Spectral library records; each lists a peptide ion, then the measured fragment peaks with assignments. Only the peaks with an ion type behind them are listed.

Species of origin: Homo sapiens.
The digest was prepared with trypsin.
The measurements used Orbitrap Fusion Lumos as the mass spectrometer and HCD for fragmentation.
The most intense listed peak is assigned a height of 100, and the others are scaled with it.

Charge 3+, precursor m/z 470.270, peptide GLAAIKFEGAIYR
129.113=1 "imm R" / 136.075=2 "imm Y" / 143.081=3 "internal AA" /
143.117=97 "a2+" / 157.133=8 "internal LA-CO" / 171.112=33 "b2+" /
175.118=7 "y1+" / 185.128=2 "internal LA" / 242.150=12 "b3+" /
242.185=9 "internal IK" / 256.166=4 "internal LAA" / 277.120=1 "internal FE" /
313.187=3 "b4+" / 321.155=4 "y2-NH3+" / 338.181=9 "y2+" /
389.256=2 "internal IKF" / 451.265=7 "y3+" / 460.294=2 "internal AIKF" /
483.263=2 "y8-H2O++" / 483.757=6 "y8-NH3++" / 492.269=31 "y8++" /
522.305=2 "y4+" / 548.812=7 "y9++" / 579.324=31 "y5+" /
584.329=8 "y10++" / 619.848=26 "y11++" / 690.354=3 "y6-H2O+" /
708.368=35 "y6+" / 855.435=100 "y7+" / 966.502=2 "y8-NH3+" /
983.529=35 "y8+" / 1096.614=4 "y9+"
Probability: 99%

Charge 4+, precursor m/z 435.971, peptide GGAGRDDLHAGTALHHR
159.076=17 "internal GT" / 175.118=48 "y1+" / 209.102=7 "internal HA" /
212.102=9 "internal AGT-H2O" / 225.122=44 "y3++" / 230.113=9 "internal AGT" /
251.150=12 "internal LH" / 272.136=24 "internal RD" / 294.165=6 "y2-H2O+" /
295.147=9 "y2-NH3+" / 312.177=64 "y2+" / 317.182=11 "y5++" /
333.845=32 "y9+++" / 371.542=11 "y10+++" / 396.215=6 "y7++" /
422.732=9 "y8-H2O++" / 431.734=20 "y8++" / 440.208=25 "b9++" /
449.238=51 "y3+" / 475.725=12 "b10++" / 500.261=10 "y9++" /
504.238=15 "b11++" / 514.239=10 "b6+" / 545.756=28 "b12-H2O++" /
554.756=12 "b12++" / 562.322=18 "y4+" / 581.272=15 "b13-H2O++" /
590.280=18 "b13++" / 629.265=100 "b7+" / 633.355=9 "y5+" /
742.347=40 "b8+" / 791.422=18 "y7+" / 862.463=12 "y8+" /
879.401=9 "b9+"
Probability: 99%

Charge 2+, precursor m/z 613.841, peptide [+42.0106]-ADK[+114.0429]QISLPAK
129.102=7 "y1-H2O+" / 147.112=12 "y1+" / 218.150=8 "y2+" /
297.191=3 "y3-H2O+" / 315.203=100 "y3+" / 358.173=8 "internal DK[+114.0429]" /
371.207=4 "internal K[+114.0429]Q" / 428.289=12 "y4+" / 486.233=6 "internal DK[+114.0429]Q" /
499.804=16 "y8++" / 515.319=36 "y5+" / 557.318=20 "y9++" /
628.403=27 "y6+" / 756.464=30 "y7+" / 894.474=5 "b7-H2O+" /
912.473=5 "b7+"
Probability: 99%

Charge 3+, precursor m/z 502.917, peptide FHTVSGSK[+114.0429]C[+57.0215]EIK
129.102=38 "y1-H2O+" / 130.086=31 "y1-NH3+" / 147.113=49 "y1+" /
257.140=22 "a2+" / 260.196=41 "y2+" / 285.135=100 "b2+" /
386.182=20 "b3+" / 453.895=20 "y11+++" / 459.230=19 "y7-H2O++" /
549.271=53 "y4+" / 1022.490=18 "y8+"
Probability: 99%

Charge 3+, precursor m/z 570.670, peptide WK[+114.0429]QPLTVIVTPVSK
159.091=34 "imm W" / 211.142=15 "internal PL" / 430.266=83 "y4+" /
475.269=33 "b7-H2O++" / 513.308=17 "y5-H2O+" / 531.315=56 "y5+" /
557.282=28 "b3+" / 630.384=100 "y6+" / 743.468=91 "y7+" /
842.538=33 "y8+" / 850.457=39 "b6-H2O+" / 868.465=39 "b6+" /
943.584=42 "y9+" / 967.537=38 "b7+"
Probability: 99%